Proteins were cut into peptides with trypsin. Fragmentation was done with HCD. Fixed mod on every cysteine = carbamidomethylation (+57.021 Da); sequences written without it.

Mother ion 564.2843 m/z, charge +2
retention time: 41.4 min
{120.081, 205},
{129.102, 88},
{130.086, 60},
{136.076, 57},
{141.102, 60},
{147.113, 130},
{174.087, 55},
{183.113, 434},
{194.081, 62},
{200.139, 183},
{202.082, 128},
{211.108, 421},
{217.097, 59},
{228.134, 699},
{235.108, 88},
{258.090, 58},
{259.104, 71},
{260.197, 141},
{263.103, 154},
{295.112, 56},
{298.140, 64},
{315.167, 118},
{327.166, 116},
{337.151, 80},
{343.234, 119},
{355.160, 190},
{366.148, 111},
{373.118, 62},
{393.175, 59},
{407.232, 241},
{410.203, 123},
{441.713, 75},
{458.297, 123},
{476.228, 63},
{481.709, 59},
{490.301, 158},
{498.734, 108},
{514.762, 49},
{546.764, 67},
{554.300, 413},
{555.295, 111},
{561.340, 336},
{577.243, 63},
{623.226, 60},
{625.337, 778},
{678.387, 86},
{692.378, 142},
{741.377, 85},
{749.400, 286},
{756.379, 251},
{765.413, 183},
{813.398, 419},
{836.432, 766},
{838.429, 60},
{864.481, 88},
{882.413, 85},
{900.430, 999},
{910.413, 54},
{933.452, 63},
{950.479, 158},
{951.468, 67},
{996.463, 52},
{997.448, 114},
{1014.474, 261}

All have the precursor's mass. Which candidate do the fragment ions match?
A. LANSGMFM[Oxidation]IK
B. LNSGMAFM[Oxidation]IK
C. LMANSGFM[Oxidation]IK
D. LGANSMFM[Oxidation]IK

B, LNSGMAFM[Oxidation]IK. b and y ions with a match: 5 for A, 11 for B, 5 for C and 5 for D.

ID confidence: 0.99
Marked peaks:
m/z 120.081: Imm-F
m/z 129.102: y1-H2O
m/z 130.086: y1-NH3
m/z 147.113: y1
m/z 174.087: int NS-CO
m/z 200.139: a2
m/z 202.082: int NS
m/z 211.108: b2-NH3
m/z 228.134: b2
m/z 259.104: int NSG
m/z 260.197: y2
m/z 295.112: int FM[Oxidation]
m/z 298.140: b3-NH3
m/z 315.167: b3
m/z 343.234: y3-CH4SO
m/z 355.160: b4-NH3
m/z 366.148: int AFM[Oxidation]
m/z 407.232: y3
m/z 441.713: y8-H2O++
m/z 490.301: y4-CH4SO
m/z 498.734: y9-H2O++
m/z 554.300: y4
m/z 561.340: y5-CH4SO
m/z 625.337: y5
m/z 692.378: y6-CH4SO
m/z 749.400: y7-CH4SO
m/z 756.379: y6
m/z 813.398: y7
m/z 836.432: y8-CH4SO
m/z 882.413: y8-H2O
m/z 900.430: y8
m/z 950.479: y9-CH4SO
m/z 996.463: y9-H2O
m/z 997.448: y9-NH3
m/z 1014.474: y9